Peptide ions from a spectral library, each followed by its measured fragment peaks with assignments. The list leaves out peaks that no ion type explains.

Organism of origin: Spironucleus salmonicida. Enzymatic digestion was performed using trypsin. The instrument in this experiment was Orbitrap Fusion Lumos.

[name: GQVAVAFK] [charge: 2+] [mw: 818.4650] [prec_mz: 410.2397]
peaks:
120.081 , 13 imm F
129.102 , 25 y(1)-H2O
147.112 , 27 y(1)
169.060 , 50 b(2)-NH3
171.112 , 19 internal VA
186.087 , 97 b(2)
242.149 , 26 internal AVA
268.129 , 4 b(3)-NH3
270.180 , 21 internal VAV
276.169 , 4 y(2)-H2O
285.154 , 11 b(3)
294.180 , 64 y(2)
318.180 , 9 internal VAF
341.217 , 16 internal VAVA
365.217 , 64 y(3)
389.216 , 19 internal AVAF
464.285 , 43 y(4)
535.321 , 96 y(5)
634.390 , 100 y(6)
745.421 , 21 y(7)-NH3
Certainty: near certain, 99%

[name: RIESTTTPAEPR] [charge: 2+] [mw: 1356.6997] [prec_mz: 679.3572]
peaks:
157.108 , 5 y(1)-H2O
175.119 , 9 y(1)
254.161 , 2 y(2)-H2O
255.145 , 12 y(2)-NH3
272.171 , 100 y(2)
298.139 , 2 internal PAE
399.234 , 7 b(3)
552.278 , 2 y(5)-NH3
569.301 , 5 y(5)
670.349 , 13 y(6)
670.843 , 32 parent-NH3^2
761.415 , 2 a(7)
771.399 , 5 y(7)
789.407 , 8 b(7)
929.499 , 2 a(9)
957.496 , 7 b(9)
959.479 , 8 y(9)
1058.546 , 25 a(10)
1069.519 , 6 b(10)-NH3
1086.541 , 82 b(10)
1201.604 , 8 y(11)
Certainty: near certain, 99%

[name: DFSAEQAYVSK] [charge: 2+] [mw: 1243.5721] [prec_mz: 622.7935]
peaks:
120.080 , 8 imm F
129.102 , 7 y(1)-H2O
147.112 , 5 y(1)
159.076 , 7 internal SA
200.103 , 4 internal QA
216.133 , 4 y(2)-H2O
234.144 , 21 y(2)
235.107 , 100 a(2)
263.101 , 25 b(2)
332.122 , 21 b(3)-H2O
333.212 , 10 y(3)
350.134 , 10 b(3)
363.164 , 6 internal QAY
496.275 , 25 y(4)
567.312 , 22 y(5)
695.369 , 9 y(6)
824.412 , 49 y(7)
895.450 , 45 y(8)
982.480 , 84 y(9)
Certainty: near certain, 99%

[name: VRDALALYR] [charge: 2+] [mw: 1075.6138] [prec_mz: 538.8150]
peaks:
136.076 , 24 imm Y
175.119 , 48 y(1)
354.177 , 16 b(3)-NH3
371.204 , 13 b(3)
480.766 , 13 y(8)-NH3^2
522.304 , 25 y(4)
626.362 , 26 b(6)
706.427 , 45 y(6)
711.451 , 15 a(7)
739.448 , 83 b(7)
821.451 , 100 y(7)
Certainty: near certain, 99%

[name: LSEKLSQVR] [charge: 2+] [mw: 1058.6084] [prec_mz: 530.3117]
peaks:
175.118 , 20 y(1)
216.097 , 6 internal SQ
312.154 , 7 b(3)-H2O
365.730 , 7 y(6)^2
402.245 , 14 y(3)
421.247 , 7 y(7)-H2O^2
458.260 , 6 b(4)
464.763 , 6 y(8)-H2O^2
473.767 , 32 y(8)^2
489.277 , 44 y(4)
521.306 , 20 parent-H2O^2
571.345 , 6 b(5)
602.360 , 100 y(5)
730.455 , 39 y(6)
859.494 , 16 y(7)
946.527 , 8 y(8)
Certainty: near certain, 99%

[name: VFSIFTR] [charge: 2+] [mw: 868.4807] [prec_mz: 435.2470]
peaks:
120.080 , 33 imm F
175.118 , 4 y(1)
201.122 , 3 internal SI
219.148 , 29 a(2)
247.143 , 8 b(2)
423.233 , 10 y(3)
536.315 , 15 y(4)
623.347 , 100 y(5)
770.415 , 34 y(6)
Certainty: near certain, 99%